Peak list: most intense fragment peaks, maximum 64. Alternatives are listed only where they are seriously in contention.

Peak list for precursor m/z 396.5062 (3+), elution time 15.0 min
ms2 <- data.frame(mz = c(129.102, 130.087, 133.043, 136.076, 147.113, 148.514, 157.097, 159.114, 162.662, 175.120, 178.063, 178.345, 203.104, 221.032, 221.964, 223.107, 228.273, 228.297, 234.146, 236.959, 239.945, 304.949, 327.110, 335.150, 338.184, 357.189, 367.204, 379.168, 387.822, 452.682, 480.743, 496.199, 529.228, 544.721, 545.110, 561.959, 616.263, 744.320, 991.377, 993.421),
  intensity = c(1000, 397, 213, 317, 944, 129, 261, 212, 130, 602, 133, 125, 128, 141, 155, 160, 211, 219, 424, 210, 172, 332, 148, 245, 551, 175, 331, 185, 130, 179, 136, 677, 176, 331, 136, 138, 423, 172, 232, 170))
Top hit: VPSC[Carbamidomethyl]QSH[Carbamidomethyl]C[Carbamidomethyl]R 0.90
Molecular formula: C45H74N18O16S2
Calculated mass: 1186.4972 Da
Precursor mass error: -0.3 ppm
Matched intensity: 29%
Bond coverage: 8 of 8
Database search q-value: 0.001
Neutral mass: 1186.497 Da
Order taken from the database: none
Labelled peaks: y_1 at 175.120; y_2 at 335.150; y_3 at 529.228; y_4 at 616.263; y_5 at 744.320; y_6++ at 452.682; y_7 at 991.377; y_7++ at 496.199; y_8++ at 544.721; Imm-C(cam) at 133.043

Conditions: Derived from Bombyx mori. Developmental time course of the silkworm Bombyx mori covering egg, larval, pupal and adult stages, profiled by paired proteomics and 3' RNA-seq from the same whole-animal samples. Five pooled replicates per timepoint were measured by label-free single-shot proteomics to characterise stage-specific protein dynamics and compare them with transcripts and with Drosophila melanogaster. Experimental condition: material: whole animal; time: egg, freshly laid (white); stage: egg. The proteins were cleaved with trypsin. These are HCD spectra acquired on Orbitrap Exploris 480.